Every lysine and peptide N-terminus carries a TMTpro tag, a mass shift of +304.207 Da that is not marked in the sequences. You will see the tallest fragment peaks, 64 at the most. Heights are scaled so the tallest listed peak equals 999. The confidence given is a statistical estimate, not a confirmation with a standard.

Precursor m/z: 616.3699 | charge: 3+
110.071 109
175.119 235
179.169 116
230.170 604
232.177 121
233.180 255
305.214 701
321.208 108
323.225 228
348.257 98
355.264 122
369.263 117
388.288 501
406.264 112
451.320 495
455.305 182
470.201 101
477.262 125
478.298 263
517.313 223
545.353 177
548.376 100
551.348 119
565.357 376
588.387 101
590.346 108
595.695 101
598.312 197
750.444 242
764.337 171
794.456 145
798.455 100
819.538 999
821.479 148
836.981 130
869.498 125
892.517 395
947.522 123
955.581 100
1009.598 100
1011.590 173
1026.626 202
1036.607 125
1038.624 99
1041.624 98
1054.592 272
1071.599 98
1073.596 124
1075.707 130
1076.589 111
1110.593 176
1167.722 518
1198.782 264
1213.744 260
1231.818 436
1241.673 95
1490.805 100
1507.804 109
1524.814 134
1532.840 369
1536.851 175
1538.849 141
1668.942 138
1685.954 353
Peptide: KW[Dioxidation]AAGQNK - strong, 90%
Mods: dioxidation on W2
Elemental formula: C64[13C]21H138N16[15N]6O22
Calculated monoisotopic mass: 1846.0883 Da
Mass error: -0.2 ppm
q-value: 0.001
Protein: Endothelial differentiation-related factor 1 (Edf1, Q9JMG1)
Location: 43-50
Precursor neutral mass: 1846.088 Da
Explained peaks:
305.214: intact tag
369.263: b_1^2
451.320: y_1
478.298: b_2^2
565.357: y_2
750.444: y_4
821.479: y_5
892.517: y_6
955.581: b_2
1009.598: b_3-NH3
1026.626: b_3
1110.593: y_7

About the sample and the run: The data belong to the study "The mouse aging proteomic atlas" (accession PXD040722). The specimen is from Mus musculus. Enzyme used for proteolysis: trypsin. The spectra were recorded on Orbitrap Fusion Lumos.